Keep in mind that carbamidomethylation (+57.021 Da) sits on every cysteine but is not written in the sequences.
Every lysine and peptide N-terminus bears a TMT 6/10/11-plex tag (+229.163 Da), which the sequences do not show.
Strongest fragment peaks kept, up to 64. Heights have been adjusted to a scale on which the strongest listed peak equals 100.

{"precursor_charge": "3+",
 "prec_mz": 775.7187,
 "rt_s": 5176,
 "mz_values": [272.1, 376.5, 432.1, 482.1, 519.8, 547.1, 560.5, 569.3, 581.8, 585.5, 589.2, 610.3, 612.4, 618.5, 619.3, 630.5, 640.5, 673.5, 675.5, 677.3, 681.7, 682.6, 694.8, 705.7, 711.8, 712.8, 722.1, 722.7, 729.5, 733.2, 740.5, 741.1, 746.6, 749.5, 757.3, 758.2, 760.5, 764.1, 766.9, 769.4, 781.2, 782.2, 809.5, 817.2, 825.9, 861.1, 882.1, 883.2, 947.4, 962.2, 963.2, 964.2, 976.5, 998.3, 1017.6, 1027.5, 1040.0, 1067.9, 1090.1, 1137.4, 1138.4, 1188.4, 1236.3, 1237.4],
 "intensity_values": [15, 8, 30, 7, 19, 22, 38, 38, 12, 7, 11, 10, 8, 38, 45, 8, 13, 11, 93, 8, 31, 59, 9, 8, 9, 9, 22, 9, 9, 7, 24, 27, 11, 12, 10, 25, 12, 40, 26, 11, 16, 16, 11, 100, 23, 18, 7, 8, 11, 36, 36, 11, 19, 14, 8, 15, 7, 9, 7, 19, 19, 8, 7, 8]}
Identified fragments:
  272.1 y2
  432.1 y3
  547.1 y4
  569.3 b8++
  589.2 b3
  619.3 b9++
  675.5 b10++
  694.8 y12++
  733.2 b11++
  757.3 y6-NH3
  825.9 b13++ or y14++
  861.1 y7
  947.4 b15++
  976.5 y8
  1027.5 b16++
  1137.4 b8
  1188.4 y10
  1236.3 b9
Leading candidate: EMVSFNTVVLDSVQDCPR
Reliability: almost certain
Alternatives: none in contention
Modified residues: only the fixed ones; Elemental formula: C96[13C]4H162N25[15N]O33S2; Calculated mass: 2324.1344 Da; Cleavages seen: 9 of 17; From protein: Teneurin-2 (Tenm2, Q9WTS5); Location: 561-578; Protein's organism: Mus musculus; Order taken from the database: E1-V3, S4-N6, T7-V8, S12-Q14, P17-R18

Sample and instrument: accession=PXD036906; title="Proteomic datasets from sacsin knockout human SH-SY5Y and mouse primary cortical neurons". Biological source: Mus musculus. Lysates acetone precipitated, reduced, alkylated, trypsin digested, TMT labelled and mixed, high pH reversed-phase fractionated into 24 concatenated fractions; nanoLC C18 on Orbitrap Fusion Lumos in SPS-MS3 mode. Digestion enzyme: trypsin. Note that fragmentation was by CID. Fragment m/z values are accurate only to about 0.5.